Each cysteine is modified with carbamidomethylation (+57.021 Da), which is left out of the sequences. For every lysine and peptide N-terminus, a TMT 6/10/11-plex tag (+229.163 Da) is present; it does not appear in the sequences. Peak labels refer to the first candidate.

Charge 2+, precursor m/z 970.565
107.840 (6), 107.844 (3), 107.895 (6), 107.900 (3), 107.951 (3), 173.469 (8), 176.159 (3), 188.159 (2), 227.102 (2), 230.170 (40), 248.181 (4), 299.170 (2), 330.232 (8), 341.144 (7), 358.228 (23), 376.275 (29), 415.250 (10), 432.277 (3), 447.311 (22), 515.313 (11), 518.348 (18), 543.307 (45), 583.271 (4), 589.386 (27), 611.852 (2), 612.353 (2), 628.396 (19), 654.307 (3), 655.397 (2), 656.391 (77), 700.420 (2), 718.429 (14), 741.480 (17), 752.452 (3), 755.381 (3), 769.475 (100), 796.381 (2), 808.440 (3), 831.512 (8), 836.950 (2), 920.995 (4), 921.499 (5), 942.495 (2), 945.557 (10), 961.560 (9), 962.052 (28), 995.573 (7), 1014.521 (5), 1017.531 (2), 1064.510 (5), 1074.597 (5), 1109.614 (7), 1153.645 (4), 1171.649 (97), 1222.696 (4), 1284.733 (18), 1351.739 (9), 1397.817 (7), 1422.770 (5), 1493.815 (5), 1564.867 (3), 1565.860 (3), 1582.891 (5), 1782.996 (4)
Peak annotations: 227.102 [internal PE], 230.170 [intact tag], 299.170 [internal GQL], 330.232 [a1], 341.144 [internal PEN], 358.228 [b1], 376.275 [y1], 415.250 [b2], 447.311 [y2], 515.313 [a3], 518.348 [y3], 543.307 [b3], 583.271 [internal PENLE], 589.386 [y4], 628.396 [a4], 654.307 [internal PENLEA], 656.391 [b4], 700.420 [y5-H2O], 718.429 [y5], 741.480 [a5], 752.452 [b5-NH3], 769.475 [b5], 831.512 [y6], 945.557 [y7], 961.560 [precursor-H2O++], 962.052 [precursor-NH3++], 995.573 [b7], 1074.597 [y8], 1109.614 [b8], 1153.645 [y9-H2O], 1171.649 [y9], 1222.696 [b9], 1284.733 [y10], 1351.739 [b10], 1397.817 [y11], 1422.770 [b11], 1493.815 [b12], 1565.860 [y13-NH3], 1582.891 [y13]
Ranking:
  QGQLLPENLEAAAK (very high, 99%)
Modified residues: only the fixed ones | Matched intensity: 89% | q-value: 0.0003 | Source protein: S-formylglutathione hydrolase (CTHT_0070110, G0SHI2) | Neutral mass: 1939.115 Da | Order taken from the database: none

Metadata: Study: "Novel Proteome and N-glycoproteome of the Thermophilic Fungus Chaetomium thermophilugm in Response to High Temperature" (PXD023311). The sample was obtained from Thermochaetoides thermophila. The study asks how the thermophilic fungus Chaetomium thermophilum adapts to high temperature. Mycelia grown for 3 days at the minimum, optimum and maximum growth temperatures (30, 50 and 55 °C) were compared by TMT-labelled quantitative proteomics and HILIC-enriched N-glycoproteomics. Experimental condition: strain: CGMCC 3.17990; material: mycelium; medium: CCM medium; time: 3 days growth; temperature: 30, 50 and 55 °C mixed in one TMT set; fraction: 17. Protein cleavage by trypsin. How were the spectra acquired? On Q Exactive Plus, using HCD.